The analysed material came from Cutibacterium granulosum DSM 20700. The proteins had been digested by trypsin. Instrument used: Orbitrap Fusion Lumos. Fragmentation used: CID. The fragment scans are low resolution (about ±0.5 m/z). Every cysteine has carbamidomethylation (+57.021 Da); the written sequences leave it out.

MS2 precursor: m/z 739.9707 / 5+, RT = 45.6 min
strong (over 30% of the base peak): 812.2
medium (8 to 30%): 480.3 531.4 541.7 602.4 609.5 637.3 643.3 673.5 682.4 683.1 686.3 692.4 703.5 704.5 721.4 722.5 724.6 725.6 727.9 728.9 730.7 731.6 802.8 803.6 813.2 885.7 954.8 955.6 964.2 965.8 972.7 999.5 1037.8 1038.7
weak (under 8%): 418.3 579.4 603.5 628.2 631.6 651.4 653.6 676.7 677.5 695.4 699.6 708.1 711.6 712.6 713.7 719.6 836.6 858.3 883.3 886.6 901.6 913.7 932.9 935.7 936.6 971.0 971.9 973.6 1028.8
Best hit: APVHPNDHVNRGQSSNDTFPTAMHIAVVTAINER
Match confidence: 0.90
Modified residues: none | Molecular formula: C157H247N51O51S | Precursor error: +4.0 ppm | Backbone bonds with an ion: 10 of 33 | Source protein: Fumarate hydratase class II (fumC, U1FE75) | Residues: 128-161 | Protein's organism: Cutibacterium granulosum | Measured neutral mass: 3694.817 Da
Annotated peaks: 418.3 = y3, 531.4 = y4, 602.4 = y5, 603.5 = y5 13C, 677.5 = y12 2+, 703.5 = y6, 704.5 = y6 13C, 812.2 = y15 2+, 885.7 = y16 2+, 901.6 = y8, 913.7 = b17 2+, 964.2 = b18 2+, 972.7 = y9, 973.6 = y9 13C, 1037.8 = b19 2+